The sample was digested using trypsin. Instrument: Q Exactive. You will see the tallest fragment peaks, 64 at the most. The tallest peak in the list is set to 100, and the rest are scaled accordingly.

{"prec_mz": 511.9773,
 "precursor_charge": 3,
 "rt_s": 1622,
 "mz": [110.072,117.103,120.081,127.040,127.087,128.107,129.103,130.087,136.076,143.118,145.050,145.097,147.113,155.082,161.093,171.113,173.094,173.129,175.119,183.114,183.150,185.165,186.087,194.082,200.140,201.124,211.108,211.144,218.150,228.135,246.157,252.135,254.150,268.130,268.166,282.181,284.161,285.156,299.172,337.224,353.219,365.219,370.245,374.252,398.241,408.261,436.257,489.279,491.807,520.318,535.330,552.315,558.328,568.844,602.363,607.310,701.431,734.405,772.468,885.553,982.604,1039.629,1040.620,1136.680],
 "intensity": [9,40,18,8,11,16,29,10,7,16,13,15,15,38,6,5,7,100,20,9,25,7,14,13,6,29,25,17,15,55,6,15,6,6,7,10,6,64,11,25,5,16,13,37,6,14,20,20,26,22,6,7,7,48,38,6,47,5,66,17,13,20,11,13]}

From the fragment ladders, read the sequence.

The 3+ precursor at m/z 511.9773 corresponds to a neutral mass of 1532.910 Da.

y series, C-terminal end first, starting from the mass of water plus a proton (19.018):
y1 175.119: +156.101 = R
y2 246.157: +71.038 = A
y3 374.252: +128.095 = K
y4 489.279: +115.027 = D
y5 602.363: +113.084 = L/I
y6 701.431: +99.068 = V
y7 772.468: +71.037 = A
y8 885.553: +113.085 = L/I
y9 982.604: +97.051 = P
y10 1039.629: +57.025 = G
y11 1136.680: +97.051 = P
The whole peptide (MH+) lies 397.24 above the last y ion, matching a gap, not read here

The b series goes from the N-terminus, and its starting value is a proton (1.007):
b2 228.135: +227.128 = a gap that could be A + R, or L/I + N, or Q + V
b3 285.156: +57.021 = G
b4 398.241: +113.085 = L/I
b6 552.315: +154.074 = a gap that could be G + P

Reading, N- to C-terminus: <gap 227.128>GLPGPLAVLDKAR (unresolved stretches are given as masses). Leu and Ile weigh the same, so both are written L.

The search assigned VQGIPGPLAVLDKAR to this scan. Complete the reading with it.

227.128 Da is VQ, whose residues add up to 227.127.
Total: 1532.904 Da calculated, 1532.910 Da from the precursor.

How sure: very strong, 99%
Interpreted peaks: 127.087 [int PG-CO] | 143.118 [int GI-CO] | 155.082 [int PG] | 171.113 [int GI] | 175.119 [y1] | 183.150 [int IP-CO] | 186.087 [int QG] | 200.140 [a2] | 211.108 [b2-NH3] | 211.144 [int IP] | 228.135 [b2] | 246.157 [y2] | 252.135 [int PGP] | 268.130 [b3-NH3] | 268.166 [int GIP] | 282.181 [int PLA] | 285.156 [b3] | 299.172 [int QGI] | 365.219 [int IPGP] | 370.245 [a4] | 374.252 [y3] | 398.241 [b4] | 436.257 [int PGPLA] | 489.279 [y4] | 491.807 [y9^2] | 520.318 [y10^2] | 552.315 [b6] | 568.844 [y11^2] | 602.363 [y5] | 701.431 [y6] | 772.468 [y7] | 885.553 [y8] | 982.604 [y9] | 1039.629 [y10] | 1136.680 [y11]